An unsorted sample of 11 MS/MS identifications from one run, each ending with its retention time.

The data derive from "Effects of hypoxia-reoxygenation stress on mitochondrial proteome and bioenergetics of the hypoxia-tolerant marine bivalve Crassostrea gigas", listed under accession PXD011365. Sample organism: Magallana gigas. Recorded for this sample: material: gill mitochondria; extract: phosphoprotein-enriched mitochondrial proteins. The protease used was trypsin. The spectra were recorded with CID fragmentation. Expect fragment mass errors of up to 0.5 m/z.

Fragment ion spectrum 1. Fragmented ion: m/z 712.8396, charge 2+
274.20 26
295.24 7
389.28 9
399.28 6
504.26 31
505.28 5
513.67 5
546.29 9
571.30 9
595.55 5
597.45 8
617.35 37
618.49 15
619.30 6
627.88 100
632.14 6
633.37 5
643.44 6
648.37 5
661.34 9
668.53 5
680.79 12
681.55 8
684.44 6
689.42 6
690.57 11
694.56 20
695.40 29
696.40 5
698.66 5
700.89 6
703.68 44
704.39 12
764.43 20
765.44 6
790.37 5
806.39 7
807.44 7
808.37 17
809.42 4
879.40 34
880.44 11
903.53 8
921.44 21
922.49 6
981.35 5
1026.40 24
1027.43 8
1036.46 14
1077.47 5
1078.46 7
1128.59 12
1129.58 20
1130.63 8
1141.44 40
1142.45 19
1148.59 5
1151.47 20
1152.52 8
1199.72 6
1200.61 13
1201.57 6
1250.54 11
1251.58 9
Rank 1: GLLDM[Oxidation]DFLDDVR
How sure: secure, 99%
Ion assignments: 627.88: y(10)²⁺, 703.68: precursor-H2O²⁺, 1141.44: y(9), 617.35: y(5), 879.40: y(7), 504.26: y(4), 274.20: y(2), 1026.40: y(8), 921.44: b(8), 764.43: y(6), 1151.47: b(10), 1142.45: y(9) M+1, 808.37: b(7), 618.49: y(5) M+1, 1036.46: b(9), 880.44: y(7) M+1, 1250.54: b(11), 661.34: b(6), 571.30: y(9)²⁺, 1251.58: b(11) M+1, 546.29: b(5), 389.28: y(3), 1152.52: b(10) M+1, 903.53: b(8)-H2O, 1027.43: y(8) M+1, 922.49: b(8) M+1, 399.28: b(4), 765.44: y(6) M+1, 684.44: y(11)²⁺, 790.37: b(7)-H2O, 513.67: y(8)²⁺, 505.28: y(4) M+1, 809.42: b(7) M+1
Eluted at 140.4 min

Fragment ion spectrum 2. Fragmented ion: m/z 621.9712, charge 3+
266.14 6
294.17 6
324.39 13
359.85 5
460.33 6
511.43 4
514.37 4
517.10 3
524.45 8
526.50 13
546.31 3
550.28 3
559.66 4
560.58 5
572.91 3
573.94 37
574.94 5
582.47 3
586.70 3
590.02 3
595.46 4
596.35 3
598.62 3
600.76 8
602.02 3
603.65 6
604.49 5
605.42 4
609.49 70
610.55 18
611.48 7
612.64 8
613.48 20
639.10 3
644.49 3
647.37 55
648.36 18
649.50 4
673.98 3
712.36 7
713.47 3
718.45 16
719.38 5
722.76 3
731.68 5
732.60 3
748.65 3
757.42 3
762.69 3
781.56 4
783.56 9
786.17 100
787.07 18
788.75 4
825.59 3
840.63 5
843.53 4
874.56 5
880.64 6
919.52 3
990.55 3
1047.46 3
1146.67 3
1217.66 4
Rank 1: AINPENGFFGVAPGTNMK
How sure: secure, 99%
Ion assignments: 609.49: b(12)²⁺, 647.37: y(6), 573.94: b(11)²⁺, 613.48: y(12)²⁺, 648.36: y(6) M+1, 718.45: y(7), 324.39: y(6)²⁺, 783.56: y(15)²⁺, 524.45: b(10)²⁺, 600.76: b(12)-H2O²⁺ or b(12)-NH3²⁺, 840.63: y(16)²⁺, 874.56: y(9), 719.38: y(7) M+1, 1217.66: b(12), 511.43: y(10)²⁺, 843.53: b(8), 1047.46: b(10), 550.28: y(5), 1146.67: b(11), 990.55: b(9)
Eluted at 102.5 min

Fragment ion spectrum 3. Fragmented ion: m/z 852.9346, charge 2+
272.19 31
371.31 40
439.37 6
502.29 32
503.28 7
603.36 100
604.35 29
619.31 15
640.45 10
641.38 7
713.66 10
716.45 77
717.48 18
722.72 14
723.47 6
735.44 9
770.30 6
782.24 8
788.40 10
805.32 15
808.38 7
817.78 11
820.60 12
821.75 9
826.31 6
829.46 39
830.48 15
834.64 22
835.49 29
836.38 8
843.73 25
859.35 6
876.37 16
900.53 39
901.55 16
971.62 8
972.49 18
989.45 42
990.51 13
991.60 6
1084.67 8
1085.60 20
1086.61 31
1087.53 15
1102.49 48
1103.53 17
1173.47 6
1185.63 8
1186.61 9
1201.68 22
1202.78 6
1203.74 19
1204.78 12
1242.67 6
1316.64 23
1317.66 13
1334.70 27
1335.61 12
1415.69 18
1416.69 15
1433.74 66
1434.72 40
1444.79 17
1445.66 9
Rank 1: FINEDGEALLTMVPR
How sure: secure, 99%
Ion assignments: 603.36: y(5), 716.45: y(6), 1433.74: b(13), 1102.49: b(10), 989.45: b(9), 371.31: y(3), 1434.72: b(13) M+1, 900.53: y(8), 829.46: y(7), 502.29: y(4), 272.19: y(2), 1086.61: y(10), 604.35: y(5) M+1, 1334.70: b(12), 1316.64: b(12)-H2O, 1201.68: y(11), 1085.60: b(10)-NH3, 1203.74: b(11), 972.49: b(9)-NH3, 717.48: y(6) M+1, 1415.69: b(13)-H2O, 1444.79: y(13), 1103.53: b(10) M+1, 901.55: y(8) M+1, 876.37: b(8), 805.32: b(7), 830.48: y(7) M+1, 1087.53: y(10) M+1, 619.31: b(5), 990.51: b(9) M+1, 1335.61: b(12) M+1, 1204.78: b(11) M+1, 788.40: b(7)-NH3, 1445.66: y(13) M+1, 1186.61: b(11)-NH3, 1185.63: b(11)-H2O, 503.28: y(4) M+1, 859.35: b(8)-NH3, 1202.78: y(11) M+1
Eluted at 128.7 min

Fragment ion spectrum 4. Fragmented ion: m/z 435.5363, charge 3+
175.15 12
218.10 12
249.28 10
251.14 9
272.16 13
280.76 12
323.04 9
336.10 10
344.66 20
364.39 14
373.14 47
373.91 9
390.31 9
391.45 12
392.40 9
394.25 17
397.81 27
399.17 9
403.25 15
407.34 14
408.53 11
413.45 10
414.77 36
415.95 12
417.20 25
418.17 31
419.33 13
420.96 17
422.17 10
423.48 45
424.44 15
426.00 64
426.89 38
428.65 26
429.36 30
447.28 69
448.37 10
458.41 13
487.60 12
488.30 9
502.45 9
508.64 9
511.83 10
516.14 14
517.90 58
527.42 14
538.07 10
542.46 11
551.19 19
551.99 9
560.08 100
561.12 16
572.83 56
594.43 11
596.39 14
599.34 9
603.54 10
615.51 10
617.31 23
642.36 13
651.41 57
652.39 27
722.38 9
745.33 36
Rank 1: GEDSEVQIGENK
How sure: secure, 99%
Ion assignments: 560.08: y(10)²⁺, 447.28: y(4), 373.14: b(7)²⁺, 745.33: b(7), 617.31: b(6), 344.66: y(6)²⁺, 394.25: y(7)²⁺, 458.41: b(9)²⁺, 448.37: y(4) M+1, 502.45: y(9)²⁺, 390.31: y(3)
Eluted at 36.1 min

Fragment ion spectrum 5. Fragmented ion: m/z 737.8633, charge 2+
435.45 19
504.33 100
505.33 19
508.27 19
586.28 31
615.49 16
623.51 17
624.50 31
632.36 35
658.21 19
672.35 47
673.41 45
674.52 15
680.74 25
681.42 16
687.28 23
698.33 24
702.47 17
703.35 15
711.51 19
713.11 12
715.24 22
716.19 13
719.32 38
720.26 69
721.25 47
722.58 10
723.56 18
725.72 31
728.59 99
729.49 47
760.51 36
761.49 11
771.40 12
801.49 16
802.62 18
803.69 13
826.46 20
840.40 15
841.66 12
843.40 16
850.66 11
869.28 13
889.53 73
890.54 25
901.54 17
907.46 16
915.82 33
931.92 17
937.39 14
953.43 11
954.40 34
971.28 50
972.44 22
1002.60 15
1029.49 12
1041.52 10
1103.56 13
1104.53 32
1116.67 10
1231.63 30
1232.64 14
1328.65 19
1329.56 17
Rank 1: NEDNLEQQPFLK
How sure: secure, 99%
Ion assignments: 504.33: y(4), 728.59: precursor-H2O²⁺, 889.53: y(7), 971.28: b(8), 760.51: y(6), 632.36: y(5), 954.40: b(8)-NH3, 586.28: b(5), 1231.63: y(10), 890.54: y(7) M+1, 698.33: b(6)-NH3, 687.28: a(6), 972.44: b(8) M+1, 715.24: b(6), 1328.65: b(11), 505.33: y(4) M+1, 1329.56: b(11) M+1, 843.40: b(7), 1002.60: y(8), 1232.64: y(10) M+1, 716.19: b(6) M+1, 761.49: y(6) M+1, 953.43: b(8)-H2O, 1116.67: y(9)
Eluted at 75.9 min

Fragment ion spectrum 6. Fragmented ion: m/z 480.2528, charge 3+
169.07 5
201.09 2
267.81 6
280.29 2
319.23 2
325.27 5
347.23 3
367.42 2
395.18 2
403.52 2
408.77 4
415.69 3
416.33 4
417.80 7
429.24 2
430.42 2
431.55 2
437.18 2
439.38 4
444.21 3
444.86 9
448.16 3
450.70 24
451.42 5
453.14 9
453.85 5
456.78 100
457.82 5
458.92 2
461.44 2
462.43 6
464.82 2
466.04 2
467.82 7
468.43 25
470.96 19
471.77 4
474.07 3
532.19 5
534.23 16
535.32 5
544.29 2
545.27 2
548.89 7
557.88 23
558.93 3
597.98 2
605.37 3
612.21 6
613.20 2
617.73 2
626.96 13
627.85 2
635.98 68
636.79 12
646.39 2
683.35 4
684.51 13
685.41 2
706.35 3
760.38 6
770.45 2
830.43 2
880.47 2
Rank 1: APGVPHSSTAPYVR
How sure: secure, 99%
Ion assignments: 456.78: y(13)³⁺, 635.98: y(12)²⁺, 450.70: y(13)-H2O³⁺, 557.88: y(10)²⁺, 534.23: y(4), 684.51: y(13)²⁺, 626.96: y(12)-H2O²⁺, 453.14: b(10)²⁺, 417.80: b(9)²⁺, 535.32: y(4) M+1, 169.07: b(2), 325.27: b(4), 605.37: y(5), 706.35: y(6), 646.39: b(7), 437.18: y(3), 880.47: y(8)
Eluted at 36.3 min

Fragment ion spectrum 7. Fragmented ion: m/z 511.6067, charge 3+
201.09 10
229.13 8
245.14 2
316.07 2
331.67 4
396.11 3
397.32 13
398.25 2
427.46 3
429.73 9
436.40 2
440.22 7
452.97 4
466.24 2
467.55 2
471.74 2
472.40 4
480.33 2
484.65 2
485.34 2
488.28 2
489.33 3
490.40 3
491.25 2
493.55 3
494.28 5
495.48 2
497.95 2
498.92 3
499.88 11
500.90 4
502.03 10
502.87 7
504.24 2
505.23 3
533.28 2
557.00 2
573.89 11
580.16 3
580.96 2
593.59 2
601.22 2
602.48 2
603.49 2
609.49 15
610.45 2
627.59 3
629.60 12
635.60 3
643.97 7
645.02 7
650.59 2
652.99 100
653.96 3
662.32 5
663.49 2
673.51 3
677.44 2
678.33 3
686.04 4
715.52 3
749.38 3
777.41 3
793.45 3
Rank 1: DLSAELNKPVQYR
How sure: secure, 98%
Ion assignments: 652.99: y(11)²⁺, 609.49: y(10)²⁺, 573.89: y(9)²⁺, 201.09: a(2), 429.73: y(11)-H2O³⁺, 229.13: b(2), 662.32: y(5), 663.49: y(5) M+1, 316.07: b(3)
Eluted at 70.5 min

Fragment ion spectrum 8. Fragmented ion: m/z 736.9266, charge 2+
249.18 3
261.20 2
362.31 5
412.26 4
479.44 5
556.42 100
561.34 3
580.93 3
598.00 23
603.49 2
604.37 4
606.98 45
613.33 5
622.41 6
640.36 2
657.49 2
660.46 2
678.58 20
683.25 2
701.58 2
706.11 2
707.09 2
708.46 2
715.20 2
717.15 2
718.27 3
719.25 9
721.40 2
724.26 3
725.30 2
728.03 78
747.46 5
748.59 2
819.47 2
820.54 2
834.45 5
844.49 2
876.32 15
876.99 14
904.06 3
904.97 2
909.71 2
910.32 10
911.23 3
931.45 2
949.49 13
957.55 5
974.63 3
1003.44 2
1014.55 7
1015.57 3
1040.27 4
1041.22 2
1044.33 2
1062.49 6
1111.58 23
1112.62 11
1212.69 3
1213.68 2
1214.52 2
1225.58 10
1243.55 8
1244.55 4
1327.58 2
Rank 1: LFTPGPLSVSLSVR
How sure: secure, 99%
Ion assignments: 556.42: y(11)²⁺, 728.03: precursor-H2O²⁺, 606.98: y(12)²⁺, 1111.58: y(11), 598.00: y(12)-H2O²⁺, 1014.55: y(10), 613.33: b(6), 362.31: b(3), 957.55: y(9), 479.44: y(9)²⁺, 747.46: y(7), 561.34: y(5), 1212.69: y(12), 1015.57: y(10) M+1, 660.46: y(6), 1213.68: y(12) M+1, 748.59: y(7) M+1
Eluted at 112.7 min

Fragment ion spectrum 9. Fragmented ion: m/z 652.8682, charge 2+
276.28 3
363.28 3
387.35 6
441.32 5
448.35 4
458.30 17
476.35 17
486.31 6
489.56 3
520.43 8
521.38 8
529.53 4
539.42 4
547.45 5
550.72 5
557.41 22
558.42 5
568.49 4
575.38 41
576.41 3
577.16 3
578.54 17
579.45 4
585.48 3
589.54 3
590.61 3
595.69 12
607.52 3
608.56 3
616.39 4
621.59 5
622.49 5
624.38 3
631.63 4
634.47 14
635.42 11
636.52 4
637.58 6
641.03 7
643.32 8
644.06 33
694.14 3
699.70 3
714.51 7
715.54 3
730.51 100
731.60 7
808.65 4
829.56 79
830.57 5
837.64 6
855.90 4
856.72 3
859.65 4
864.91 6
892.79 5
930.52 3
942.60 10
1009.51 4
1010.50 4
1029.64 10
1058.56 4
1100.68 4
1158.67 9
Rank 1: GFASLVPLEMIK
How sure: secure, 99%
Ion assignments: 730.51: y(6), 829.56: y(7), 575.38: b(6), 644.06: precursor-H2O²⁺, 557.41: b(6)-H2O, 476.35: b(5), 458.30: b(5)-H2O, 1029.64: y(9), 942.60: y(8), 1158.67: b(11), 520.43: y(4), 731.60: y(6) M+1, 830.57: y(7) M+1, 558.42: b(6)-H2O M+1, 448.35: a(5), 1100.68: y(10), 616.39: y(5)-NH3, 276.28: b(3), 576.41: b(6) M+1, 624.38: y(11)²⁺, 363.28: b(4)
Eluted at 129.7 min

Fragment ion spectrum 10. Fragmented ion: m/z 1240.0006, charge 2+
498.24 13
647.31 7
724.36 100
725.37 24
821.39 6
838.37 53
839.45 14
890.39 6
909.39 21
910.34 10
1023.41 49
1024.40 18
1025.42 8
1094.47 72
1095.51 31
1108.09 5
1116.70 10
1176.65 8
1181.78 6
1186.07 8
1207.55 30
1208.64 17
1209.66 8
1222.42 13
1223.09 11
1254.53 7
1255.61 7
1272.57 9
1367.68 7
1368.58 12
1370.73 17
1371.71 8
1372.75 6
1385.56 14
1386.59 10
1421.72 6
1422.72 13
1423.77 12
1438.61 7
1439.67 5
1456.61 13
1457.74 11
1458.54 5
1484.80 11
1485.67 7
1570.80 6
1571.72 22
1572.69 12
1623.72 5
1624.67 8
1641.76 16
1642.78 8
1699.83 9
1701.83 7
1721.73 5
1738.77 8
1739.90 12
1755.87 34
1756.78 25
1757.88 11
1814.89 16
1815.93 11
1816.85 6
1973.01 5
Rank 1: SC[Carbamidomethyl]C[Carbamidomethyl]TGVDQSNYIANANPEC[Carbamidomethyl]YR
How sure: probable, 90%
Ion assignments: 724.36: y(5), 1094.47: y(9), 838.37: y(6), 1023.41: y(8), 1755.87: b(16), 1095.51: y(9) M+1, 1207.55: y(10), 1756.78: b(16) M+1, 725.37: y(5) M+1, 1571.72: y(13), 909.39: y(7), 1024.40: y(8) M+1, 1208.64: y(10) M+1, 1370.73: y(11), 1814.89: y(15), 1641.76: b(15), 839.45: y(6) M+1, 1385.56: b(12), 498.24: y(3), 1456.61: b(13), 1572.69: y(13) M+1, 1368.58: b(12)-NH3, 1484.80: y(12), 1457.74: b(13) M+1, 1815.93: y(15) M+1, 1386.59: b(12) M+1, 910.34: y(7) M+1, 1116.70: y(19)²⁺, 1272.57: b(11), 1699.83: y(14), 1624.67: b(15)-NH3, 1738.77: b(16)-NH3, 1371.71: y(11) M+1, 1642.78: b(15) M+1, 1485.67: y(12) M+1, 1367.68: b(12)-H2O, 1438.61: b(13)-H2O, 647.31: b(6)-H2O, 1254.53: b(11)-H2O, 821.39: y(6)-NH3, 1570.80: b(14), 890.39: b(8)-H2O, 1623.72: b(15)-H2O
Eluted at 78.6 min

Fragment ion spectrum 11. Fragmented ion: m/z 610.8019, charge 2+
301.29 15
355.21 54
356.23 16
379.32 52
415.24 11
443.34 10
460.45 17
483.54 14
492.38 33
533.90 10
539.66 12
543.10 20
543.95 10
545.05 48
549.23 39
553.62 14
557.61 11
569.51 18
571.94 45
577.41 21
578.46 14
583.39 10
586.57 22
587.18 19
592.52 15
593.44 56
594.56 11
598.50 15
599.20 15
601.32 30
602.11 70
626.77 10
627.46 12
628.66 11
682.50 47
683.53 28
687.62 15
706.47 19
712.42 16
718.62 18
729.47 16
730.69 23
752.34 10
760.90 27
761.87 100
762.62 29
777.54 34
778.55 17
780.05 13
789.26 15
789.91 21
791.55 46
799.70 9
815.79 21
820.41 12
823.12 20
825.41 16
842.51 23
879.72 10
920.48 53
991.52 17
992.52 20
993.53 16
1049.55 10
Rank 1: NGEEWLITMK
How sure: secure, 99%
Ion assignments: 602.11: precursor-H2O²⁺, 920.48: y(7), 379.32: y(3), 791.55: y(6), 492.38: y(4), 842.51: b(7), 729.47: b(6), 712.42: b(6)-NH3, 301.29: b(3), 1049.55: y(8)
Eluted at 101.4 min